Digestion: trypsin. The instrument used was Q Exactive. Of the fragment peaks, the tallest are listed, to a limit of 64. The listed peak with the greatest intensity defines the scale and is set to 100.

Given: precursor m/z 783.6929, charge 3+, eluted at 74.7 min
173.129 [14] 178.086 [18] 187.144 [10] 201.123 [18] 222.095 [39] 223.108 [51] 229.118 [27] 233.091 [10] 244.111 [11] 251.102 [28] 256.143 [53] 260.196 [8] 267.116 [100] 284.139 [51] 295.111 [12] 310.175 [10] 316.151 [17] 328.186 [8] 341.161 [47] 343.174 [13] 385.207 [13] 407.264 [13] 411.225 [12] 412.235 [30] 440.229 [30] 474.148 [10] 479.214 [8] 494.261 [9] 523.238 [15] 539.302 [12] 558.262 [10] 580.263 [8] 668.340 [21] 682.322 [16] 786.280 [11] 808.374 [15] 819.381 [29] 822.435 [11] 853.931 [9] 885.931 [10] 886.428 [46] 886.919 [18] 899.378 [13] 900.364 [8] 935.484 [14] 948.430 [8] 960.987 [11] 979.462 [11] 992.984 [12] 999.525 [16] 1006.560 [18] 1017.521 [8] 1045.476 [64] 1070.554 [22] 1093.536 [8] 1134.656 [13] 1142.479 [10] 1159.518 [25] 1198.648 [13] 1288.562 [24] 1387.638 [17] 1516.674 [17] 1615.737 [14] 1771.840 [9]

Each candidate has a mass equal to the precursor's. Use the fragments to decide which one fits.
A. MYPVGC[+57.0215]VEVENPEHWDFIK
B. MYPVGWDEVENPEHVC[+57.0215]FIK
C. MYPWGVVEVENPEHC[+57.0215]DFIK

MYPWGVVEVENPEHC[+57.0215]DFIK (C). Matched fragment ions of the b and y series: 4 for A, 6 for B and 17 for C.

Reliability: near certain
Marked peaks: 260.196 = y2 | 407.264 = y3 | 682.322 = y5 | 819.381 = y6 | 948.430 = y7 | 1045.476 = y8 | 523.238 = y8^2 | 1159.518 = y9 | 580.263 = y9^2 | 1288.562 = y10 | 1387.638 = y11 | 1516.674 = y12 | 1615.737 = y13 | 808.374 = y13^2 | 1771.840 = y15 | 979.462 = y16^2 | 295.111 = b2 | 267.116 = a2 | 328.186 = int(VVE) | 341.161 = int(PWG) | 343.174 = int(WGV) | 385.207 = int(GVVE) | 440.229 = int(PWGV) | 668.340 = int(PWGVVE)
Probable co-eluting peptide: YSLDVNDDEVKALSQLM[+15.9949]TYK (3+, m/z 783.38): 251.102 = b2 | 310.175 = y2 | 411.225 = y3 | 479.214 = b4 | 558.262 = y4 | 886.428 = y7 | 1070.554 = y9 | 1198.648 = y10